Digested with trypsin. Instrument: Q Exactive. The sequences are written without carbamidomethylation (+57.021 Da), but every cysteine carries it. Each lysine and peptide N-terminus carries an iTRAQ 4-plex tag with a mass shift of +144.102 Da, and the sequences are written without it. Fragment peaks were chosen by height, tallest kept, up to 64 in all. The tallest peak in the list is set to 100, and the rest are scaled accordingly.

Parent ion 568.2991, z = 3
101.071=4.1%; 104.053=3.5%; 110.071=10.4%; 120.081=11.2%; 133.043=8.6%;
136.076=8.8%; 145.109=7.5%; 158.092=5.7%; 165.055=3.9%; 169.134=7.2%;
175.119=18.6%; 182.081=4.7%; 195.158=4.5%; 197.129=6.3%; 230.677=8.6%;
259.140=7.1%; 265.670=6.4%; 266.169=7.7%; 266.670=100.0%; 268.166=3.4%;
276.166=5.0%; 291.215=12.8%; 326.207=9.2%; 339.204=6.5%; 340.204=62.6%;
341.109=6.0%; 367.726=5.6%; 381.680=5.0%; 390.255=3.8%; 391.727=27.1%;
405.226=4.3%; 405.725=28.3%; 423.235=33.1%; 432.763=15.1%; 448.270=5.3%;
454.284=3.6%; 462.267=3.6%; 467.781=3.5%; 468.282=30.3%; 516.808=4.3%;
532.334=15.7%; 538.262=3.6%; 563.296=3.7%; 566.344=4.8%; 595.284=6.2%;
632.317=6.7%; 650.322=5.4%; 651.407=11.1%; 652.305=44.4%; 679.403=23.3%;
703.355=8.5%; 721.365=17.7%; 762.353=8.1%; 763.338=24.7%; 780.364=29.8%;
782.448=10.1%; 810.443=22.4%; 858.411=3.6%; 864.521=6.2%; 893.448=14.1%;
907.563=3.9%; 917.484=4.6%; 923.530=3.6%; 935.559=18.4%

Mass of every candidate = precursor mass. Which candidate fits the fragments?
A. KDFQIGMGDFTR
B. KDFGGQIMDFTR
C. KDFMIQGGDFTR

C.

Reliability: 99%
Peak identities:
imm. Q 101.071
imm. M 104.053
imm. F 120.081
tag ion 145.109
y1-NH3 158.092
y1 175.119
y2-NH3 259.140
b2^2 266.670
y2 276.166
b3^2 340.204
y7-H2O^2 381.680
y3-H2O 405.226
b4^2 405.725
y3 423.235
b5^2 462.267
b2 532.334
y4 538.262
y5 595.284
b9-NH3^2 632.317
a3 651.407
y6 652.305
b3 679.403
y7-H2O 762.353
y7-NH3 763.338
y7 780.364
a4 782.448
b4 810.443
y8 893.448
b5 923.530